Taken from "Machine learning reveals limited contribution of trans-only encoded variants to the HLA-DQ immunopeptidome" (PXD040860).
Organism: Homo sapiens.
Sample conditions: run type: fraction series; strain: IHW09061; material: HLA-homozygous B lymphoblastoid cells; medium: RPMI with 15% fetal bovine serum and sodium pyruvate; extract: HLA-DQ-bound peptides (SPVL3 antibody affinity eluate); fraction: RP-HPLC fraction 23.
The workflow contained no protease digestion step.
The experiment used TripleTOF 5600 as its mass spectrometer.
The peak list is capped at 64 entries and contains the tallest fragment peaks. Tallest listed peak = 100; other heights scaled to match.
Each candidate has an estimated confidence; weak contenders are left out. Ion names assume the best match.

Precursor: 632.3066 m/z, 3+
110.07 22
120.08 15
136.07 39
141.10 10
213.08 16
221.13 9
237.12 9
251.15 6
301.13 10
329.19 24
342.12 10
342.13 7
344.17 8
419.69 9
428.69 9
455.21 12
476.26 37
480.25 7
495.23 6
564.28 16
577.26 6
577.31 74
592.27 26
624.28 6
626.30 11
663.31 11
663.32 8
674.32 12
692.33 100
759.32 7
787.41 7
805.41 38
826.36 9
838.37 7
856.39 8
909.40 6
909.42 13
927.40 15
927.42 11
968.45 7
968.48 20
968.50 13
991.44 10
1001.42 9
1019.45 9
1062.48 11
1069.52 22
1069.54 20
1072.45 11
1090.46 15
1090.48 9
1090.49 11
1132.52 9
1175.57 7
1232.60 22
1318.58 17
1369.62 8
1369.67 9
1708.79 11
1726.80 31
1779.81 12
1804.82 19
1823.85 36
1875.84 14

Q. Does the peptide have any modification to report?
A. Modifications to report: none.

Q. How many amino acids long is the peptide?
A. The peptide is 16 residues long.

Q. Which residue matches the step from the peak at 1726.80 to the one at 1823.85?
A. The observed gap, 97.05, agrees with the residue mass of proline (P), 97.05.

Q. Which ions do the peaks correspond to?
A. 329.19 [y3+], 476.26 [y4+], 577.31 [y5+], 692.33 [y6+], 805.41 [y7+], 968.48 [y8+], 1069.54 [y9+], 1232.60 [y10+], 1369.67 [y11+], 1726.80 [y14+], 1823.85 [y15+], 663.31 [b6+], 826.36 [b7+], 927.42 [b8+], 1090.48 [b9+], 1318.58 [b11+], 1779.81 [b15+], 674.32 [y6-H2O+], 787.41 [y7-H2O+], 1708.79 [y14-H2O+], 909.40 [b8-H2O+], 455.21 [b8-H2O++], 1072.45 [b9-H2O+], 141.10 [a2+], 626.30 [parent-H2O+++], 213.08 [int. PD], 251.15 [int. LH], 301.13 [int. HY], 592.27 [int. PDELH], 110.07 [immonium H], 120.08 [immonium F], 136.07 [immonium Y]

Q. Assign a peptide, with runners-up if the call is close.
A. APDELHYTYLDTFGRP - confident, 99%

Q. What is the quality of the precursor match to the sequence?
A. Error in ppm: +4.3 (calculated m/z 632.3039).

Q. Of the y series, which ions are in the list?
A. y3, y4, y5, y6, y7, y8, y9, y10, y11, y14 and y15.

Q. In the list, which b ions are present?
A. b6, b7, b8, b9, b11 and b15.